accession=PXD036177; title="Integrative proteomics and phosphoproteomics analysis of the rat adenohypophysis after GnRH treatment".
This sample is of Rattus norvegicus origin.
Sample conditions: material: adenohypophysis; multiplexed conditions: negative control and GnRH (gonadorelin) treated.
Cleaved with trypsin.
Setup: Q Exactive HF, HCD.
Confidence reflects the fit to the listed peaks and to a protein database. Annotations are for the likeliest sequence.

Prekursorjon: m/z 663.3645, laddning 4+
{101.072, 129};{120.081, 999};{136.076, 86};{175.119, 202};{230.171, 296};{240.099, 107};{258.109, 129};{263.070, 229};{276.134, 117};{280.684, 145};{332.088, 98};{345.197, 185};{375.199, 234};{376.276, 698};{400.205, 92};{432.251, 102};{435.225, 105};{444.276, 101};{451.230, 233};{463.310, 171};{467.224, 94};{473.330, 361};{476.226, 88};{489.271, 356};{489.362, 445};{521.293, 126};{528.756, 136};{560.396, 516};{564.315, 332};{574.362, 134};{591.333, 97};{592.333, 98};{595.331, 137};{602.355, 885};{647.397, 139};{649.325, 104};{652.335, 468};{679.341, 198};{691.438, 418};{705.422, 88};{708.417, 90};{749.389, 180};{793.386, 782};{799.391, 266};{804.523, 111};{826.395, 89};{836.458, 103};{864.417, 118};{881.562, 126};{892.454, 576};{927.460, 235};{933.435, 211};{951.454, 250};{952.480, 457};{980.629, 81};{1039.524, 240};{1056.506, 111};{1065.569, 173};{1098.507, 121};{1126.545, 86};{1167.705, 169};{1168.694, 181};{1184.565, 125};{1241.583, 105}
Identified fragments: 376.276 [y1 +K[TMT6plex]]; 463.310 [y2 +S]; 280.684 [y3^2 +P]; 647.397 [y4 +S]; 595.331 [b3 +[TMT6plex]-TTY]; 708.417 [b4 +L]; 952.480 [b6 +ED]; 1065.569 [b7 +L]; 136.076 [Y immonium]; 230.171 [tag ion]
Call: [TMT6plex]-TTYLEDLPPLPEYELSPSK[TMT6plex]
Est. probability: 90%
Alternative assignments: nothing close
Modified residues: a TMT 6/10/11-plex tag on the N-terminus and a TMT 6/10/11-plex tag on K19 | Molecular formula: C117[13C]8H194N22[15N]2O38 | Mass error: +3.5 ppm | Share of listed intensity explained: 16% | From protein: G-rich sequence factor 1 (Grsf1, A0A8I6G4I5) | Location: 268-286 | Organism: Rattus norvegicus
Likely co-fragmented peptide: [TMT6plex]-YGAMFQEQLMALK[TMT6plex], 3+, precursor 663.36. Ions: 489.362 [y2]; 521.293 [b3]; 560.396 [y3]; 652.335 [b4]; 691.438 [y4]; 804.523 [y5]; 927.460 [b6]; 1056.506 [b7]; 1184.565 [b8]